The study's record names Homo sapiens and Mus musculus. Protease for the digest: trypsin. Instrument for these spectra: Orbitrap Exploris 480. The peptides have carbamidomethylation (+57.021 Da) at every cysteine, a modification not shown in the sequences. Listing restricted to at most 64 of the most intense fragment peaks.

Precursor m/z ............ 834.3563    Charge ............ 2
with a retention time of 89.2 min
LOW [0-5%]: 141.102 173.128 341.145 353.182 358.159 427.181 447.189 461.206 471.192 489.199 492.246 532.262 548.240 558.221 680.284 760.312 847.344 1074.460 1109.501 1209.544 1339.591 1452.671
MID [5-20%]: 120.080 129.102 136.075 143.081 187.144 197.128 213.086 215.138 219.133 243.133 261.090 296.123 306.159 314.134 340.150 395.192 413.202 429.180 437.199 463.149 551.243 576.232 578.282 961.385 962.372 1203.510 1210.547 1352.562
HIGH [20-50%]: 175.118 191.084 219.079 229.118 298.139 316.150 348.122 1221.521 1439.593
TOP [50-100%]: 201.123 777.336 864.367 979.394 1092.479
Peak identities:
- y1, 175.118
- SM-CO internal, 191.084
- a2, 201.123
- EI-CO internal, 215.138
- SM internal, 219.079
- b2, 229.118
- EI internal, 243.133
- ME internal, 261.090
- SPE-H2O internal, 296.123
- b3-H2O, 298.139
- y2, 306.159
- SPE internal, 314.134
- b3, 316.150
- EID-H2O internal, 340.150
- PEN internal, 341.145
- SME internal, 348.122
- EID internal, 358.159
- IDSP internal, 413.202
- b4-H2O, 429.180
- y3, 437.199
- b4, 447.189
- ISME internal, 461.206
- MEID internal, 489.199
- a5, 548.240
- y4, 551.243
- b5-H2O, 558.221
- b5, 576.232
- y5, 680.284
- y6-NH3, 760.312
- y6, 777.336
- y7-NH3, 847.344
- y7, 864.367
- y8-H2O, 961.385
- y8-NH3, 962.372
- y8, 979.394
- y9-H2O, 1074.460
- y9, 1092.479
- y10-H2O, 1203.510
- y10, 1221.521
- y11, 1352.562
- y12, 1439.593
Rank 1: DISMEIDSPENMMR, 99%
Calculated monoisotopic mass: 1666.7001 Da
Precursor error: -1.2 ppm
Matched intensity: 87%
Bond coverage: 12 of 13
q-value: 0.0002
Measured neutral mass: 1666.698 Da
Order not fixed by the main ion series: D1-I2